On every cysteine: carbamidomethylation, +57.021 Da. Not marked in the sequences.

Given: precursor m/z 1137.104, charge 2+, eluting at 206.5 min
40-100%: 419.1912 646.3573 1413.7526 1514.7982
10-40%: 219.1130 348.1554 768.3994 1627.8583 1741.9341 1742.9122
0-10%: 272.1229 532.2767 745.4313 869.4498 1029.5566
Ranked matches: {"FAEAINLTPSSLHFVPMSALK": "fairly confident"}
Molecular formula: C105H165N25O29S; Share of listed intensity explained: 90%; Protein: Sulfate adenylyltransferase subunit 1 (cysNC, Q88NA8); Observed mass: 2272.193 Da; Order taken from the database: F1-A2, N6-L7, P9-L12, H13-F14, P16-K21
Fragment annotation:
| m/z | ion |
|---|---|
| 219.11 | b2 |
| 272.12 | int(AEA) |
| 348.16 | b3 |
| 419.19 | b4 |
| 532.28 | b5 |
| 646.36 | y6 |
| 745.43 | y7 |
| 1029.56 | y9 |
| 1413.75 | y13 |
| 1514.80 | y14 |
| 1627.86 | b15 |
| 1741.93 | y16 |

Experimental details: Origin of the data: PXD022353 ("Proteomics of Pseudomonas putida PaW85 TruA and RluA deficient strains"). Material from Pseudomonas putida KT2440 was analysed. Experimental condition: strain: PaW85 (KT2440 isogenic); material: whole cells; genotype: truA deletion; medium: M9 glucose + casamino acids; time: mid-log phase. For digestion, trypsin was used. Instrument of acquisition: LTQ Orbitrap XL.